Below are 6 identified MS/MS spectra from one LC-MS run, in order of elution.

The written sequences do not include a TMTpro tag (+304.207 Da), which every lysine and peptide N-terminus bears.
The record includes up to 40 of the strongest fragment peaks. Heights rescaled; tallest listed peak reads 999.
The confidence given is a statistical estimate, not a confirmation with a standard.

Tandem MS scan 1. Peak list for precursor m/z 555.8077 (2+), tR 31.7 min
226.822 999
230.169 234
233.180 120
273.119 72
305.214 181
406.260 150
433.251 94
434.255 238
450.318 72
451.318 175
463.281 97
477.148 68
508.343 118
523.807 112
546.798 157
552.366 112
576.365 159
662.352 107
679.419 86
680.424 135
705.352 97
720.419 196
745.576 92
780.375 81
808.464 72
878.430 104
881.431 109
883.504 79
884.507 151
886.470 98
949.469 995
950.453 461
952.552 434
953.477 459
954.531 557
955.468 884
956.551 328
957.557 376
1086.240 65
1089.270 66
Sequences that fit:
  TGLSGTDR	fairly high, 90%
Mods: only the fixed ones | Chemical formula: C39[13C]7H80N12[15N]2O17 | Matched intensity: 12%
Fragment matches: 705.352: y7 | 406.260: b1 | 463.281: b2 | 576.365: b3 | 720.419: b5 | 273.119: y2-NH3 | 546.798: prec-H2O(2+) | 305.214: cleaved tag

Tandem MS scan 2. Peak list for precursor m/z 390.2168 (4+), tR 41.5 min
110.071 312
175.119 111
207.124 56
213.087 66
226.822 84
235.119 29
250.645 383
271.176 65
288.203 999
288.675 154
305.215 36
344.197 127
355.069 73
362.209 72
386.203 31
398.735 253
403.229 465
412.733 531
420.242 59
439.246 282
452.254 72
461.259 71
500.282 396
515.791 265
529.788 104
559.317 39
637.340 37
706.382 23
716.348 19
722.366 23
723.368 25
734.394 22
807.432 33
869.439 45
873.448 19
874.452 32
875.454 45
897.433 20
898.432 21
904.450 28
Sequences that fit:
  DRFTPHPDLR	high, 99%
Mods: only the fixed ones | Chemical formula: C63[13C]7H109N19[15N]2O19 | Matched intensity: 75%
Fragment matches: 175.119: y1 | 288.203: y2 | 403.229: y3 | 500.282: y4 | 250.645: y4(2+) | 637.340: y5 | 734.394: y6 | 420.242: b1 | 288.675: b2(2+) | 362.209: b3(2+) | 412.733: b4(2+) | 461.259: b5(2+) | 529.788: b6(2+) | 271.176: y2-NH3 | 386.203: y3-NH3 | 559.317: b2-NH3 | 706.382: b3-NH3 | 807.432: b4-NH3 | 452.254: b5-H2O(2+) | 207.124: internal-PH-CO | 213.087: internal-PD | 235.119: internal-PH | 110.071: immonium H | 305.215: cleaved tag

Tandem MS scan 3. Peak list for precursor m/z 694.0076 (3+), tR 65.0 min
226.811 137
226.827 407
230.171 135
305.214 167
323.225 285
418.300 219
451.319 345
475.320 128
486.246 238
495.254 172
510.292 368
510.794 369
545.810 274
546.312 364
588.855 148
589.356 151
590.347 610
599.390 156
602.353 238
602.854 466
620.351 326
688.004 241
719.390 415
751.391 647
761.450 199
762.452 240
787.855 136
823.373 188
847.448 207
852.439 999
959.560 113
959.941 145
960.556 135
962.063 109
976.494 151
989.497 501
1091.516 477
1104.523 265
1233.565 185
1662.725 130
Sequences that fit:
  LGDEQEDHTMNAFLR	high, 99%
Mods: only the fixed ones | Chemical formula: C82[13C]7H139N23[15N]2O30S | Matched intensity: 57%
Fragment matches: 620.351: y5 | 751.391: y6 | 852.439: y7 | 989.497: y8 | 495.254: y8(2+) | 1104.523: y9 | 1233.565: y10 | 1662.725: y14 | 418.300: b1 | 475.320: b2 | 590.347: b3 | 719.390: b4 | 847.448: b5 | 976.494: b6 | 1091.516: b7 | 787.855: b11(2+) | 823.373: b12(2+) | 486.246: y8-H2O(2+) | 688.004: prec-H2O(3+) | 305.214: cleaved tag

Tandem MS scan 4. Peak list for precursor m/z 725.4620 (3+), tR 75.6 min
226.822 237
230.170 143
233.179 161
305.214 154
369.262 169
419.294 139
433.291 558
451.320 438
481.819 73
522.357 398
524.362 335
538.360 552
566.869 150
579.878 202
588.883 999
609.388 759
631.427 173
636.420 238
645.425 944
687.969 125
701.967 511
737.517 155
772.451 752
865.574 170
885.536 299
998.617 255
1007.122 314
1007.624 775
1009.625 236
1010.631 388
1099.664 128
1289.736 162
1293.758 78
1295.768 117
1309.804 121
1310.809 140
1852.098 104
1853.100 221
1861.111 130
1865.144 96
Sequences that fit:
  KQPLTLLYSAK	high, 99%
Mods: only the fixed ones | Chemical formula: C83[13C]21H175N17[15N]6O25 | Matched intensity: 66%
Fragment matches: 451.320: y1 | 522.357: y2 | 609.388: y3 | 772.451: y4 | 885.536: y5 | 998.617: y6 | 1099.664: y7 | 1309.804: y9 | 737.517: b1 | 369.262: b1(2+) | 865.574: b2 | 433.291: b2(2+) | 481.819: b3(2+) | 538.360: b4(2+) | 588.883: b5(2+) | 645.425: b6(2+) | 701.967: b7(2+) | 579.878: b5-H2O(2+) | 636.420: b6-H2O(2+) | 305.214: cleaved tag | 1310.809: y9 13C

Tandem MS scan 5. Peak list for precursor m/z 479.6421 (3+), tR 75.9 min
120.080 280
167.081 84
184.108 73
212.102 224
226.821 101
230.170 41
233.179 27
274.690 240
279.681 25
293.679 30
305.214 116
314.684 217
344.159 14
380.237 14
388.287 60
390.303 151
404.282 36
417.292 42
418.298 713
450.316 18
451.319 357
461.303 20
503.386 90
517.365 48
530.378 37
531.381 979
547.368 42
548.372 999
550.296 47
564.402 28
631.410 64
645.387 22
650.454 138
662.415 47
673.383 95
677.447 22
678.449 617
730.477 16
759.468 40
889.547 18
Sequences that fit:
  LIFPNPK	high, 99%
Mods: only the fixed ones | Chemical formula: C57[13C]14H115N11[15N]4O15 | Matched intensity: 82%
Fragment matches: 451.319: y1 | 548.372: y2 | 274.690: y2(2+) | 662.415: y3 | 759.468: y4 | 380.237: y4(2+) | 418.298: b1 | 531.381: b2 | 678.449: b3 | 889.547: b5 | 645.387: y3-NH3 | 390.303: a1 | 503.386: a2 | 650.454: a3 | 184.108: internal-PN-CO | 212.102: internal-PN | 120.080: immonium F | 305.214: cleaved tag

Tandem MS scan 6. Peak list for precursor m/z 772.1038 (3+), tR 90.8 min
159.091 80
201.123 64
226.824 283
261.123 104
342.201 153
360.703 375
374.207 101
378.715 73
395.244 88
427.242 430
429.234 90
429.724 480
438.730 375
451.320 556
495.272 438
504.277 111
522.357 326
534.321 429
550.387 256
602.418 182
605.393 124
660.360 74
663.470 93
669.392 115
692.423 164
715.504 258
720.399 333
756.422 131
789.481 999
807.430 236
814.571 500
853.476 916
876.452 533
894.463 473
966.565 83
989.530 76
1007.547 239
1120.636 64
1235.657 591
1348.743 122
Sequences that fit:
  TGAWSSLLDIIPSM[+15.9949]AK	high, 99%
Mods: oxidation on M14 | Chemical formula: C92[13C]14H174N20[15N]4O30S | Matched intensity: 67%
Fragment matches: 451.320: y1 | 522.357: y2 | 669.392: y3 | 756.422: y4 | 378.715: y4(2+) | 853.476: y5 | 427.242: y5(2+) | 966.565: y6 | 534.321: b3 | 720.399: b4 | 807.430: b5 | 894.463: b6 | 1007.547: b7 | 1120.636: b8 | 1235.657: b9 | 1348.743: b10 | 605.393: y3-CH4SO | 692.423: y4-CH4SO | 789.481: y5-CH4SO | 395.244: y5-CH4SO(2+) | 876.452: b6-H2O | 989.530: b7-H2O | 201.123: internal-SL | 342.201: internal-LLD | 429.234: internal-SLLD | 159.091: immonium W
Likely interfering peptide: VVVIVPYIYSSQLVK (3+), giving 550.387: y2 | 602.418: b3 | 663.470: y3 | 715.504: b4 | 814.571: b5

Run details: The enzyme used for digestion was trypsin. Instrument for these spectra: Orbitrap Fusion Lumos.